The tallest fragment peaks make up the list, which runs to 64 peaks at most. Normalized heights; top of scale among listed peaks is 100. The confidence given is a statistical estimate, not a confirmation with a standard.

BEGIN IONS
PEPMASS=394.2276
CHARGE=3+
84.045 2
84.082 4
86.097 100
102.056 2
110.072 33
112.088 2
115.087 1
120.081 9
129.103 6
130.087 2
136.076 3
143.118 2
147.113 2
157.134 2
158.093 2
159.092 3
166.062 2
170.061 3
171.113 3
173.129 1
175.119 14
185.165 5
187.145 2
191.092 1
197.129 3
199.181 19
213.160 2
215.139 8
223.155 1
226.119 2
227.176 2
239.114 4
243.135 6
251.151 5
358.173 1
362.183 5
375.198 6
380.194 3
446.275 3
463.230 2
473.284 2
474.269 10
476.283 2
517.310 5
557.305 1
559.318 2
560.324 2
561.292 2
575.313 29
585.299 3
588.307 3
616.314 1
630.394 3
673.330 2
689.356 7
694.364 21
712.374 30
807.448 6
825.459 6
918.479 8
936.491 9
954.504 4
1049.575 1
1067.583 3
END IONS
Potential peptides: {"LIELHTVAER": "99%"}
Modified residues: none; Precursor mass error: -0.2 ppm; Share of listed intensity explained: 78%; Cleavages seen: 8 of 9; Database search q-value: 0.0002; Taxon: Streptomyces rimosus; Precursor neutral mass: 1179.661 Da
Peaks accounted for: 84.045: immonium E-18 | 86.097: immonium L/I | 102.056: immonium E | 110.072: immonium H | 112.088: immonium R-17 | 143.118: int VA-28 | 158.093: y_1-17 | 171.113: int VA | 175.119: y_1 | 199.181: a_2 | 215.139: int IE-28 | 223.155: int LH-28 | 227.176: b_2 | 239.114: int HT | 243.135: int IE | 251.151: int LH | 358.173: y_3-17 | 362.183: int ELH-18 | 375.198: y_3 | 380.194: int ELH | 474.269: y_4 | 557.305: y_5-18 | 575.313: y_5 | 694.364: y_6-18 | 712.374: y_6 | 807.448: y_7-18 | 825.459: y_7 | 936.491: y_8-18 | 954.504: y_8 | 1049.575: y_9-18 | 1067.583: y_9

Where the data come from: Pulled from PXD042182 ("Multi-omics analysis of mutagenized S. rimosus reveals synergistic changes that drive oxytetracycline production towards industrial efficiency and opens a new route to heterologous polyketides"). Sample organism: Streptomyces rimosus subsp. rimosus. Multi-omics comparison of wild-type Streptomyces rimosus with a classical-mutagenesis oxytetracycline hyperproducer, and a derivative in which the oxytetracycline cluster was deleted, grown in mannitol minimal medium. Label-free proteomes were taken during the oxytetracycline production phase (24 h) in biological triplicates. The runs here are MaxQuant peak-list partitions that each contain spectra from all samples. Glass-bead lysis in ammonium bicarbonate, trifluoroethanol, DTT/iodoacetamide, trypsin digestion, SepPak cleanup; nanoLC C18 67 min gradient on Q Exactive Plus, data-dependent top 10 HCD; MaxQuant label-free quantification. Sample conditions: material: cells. The peptides result from digestion with trypsin. Note that fragments of known charge are reported as if singly charged.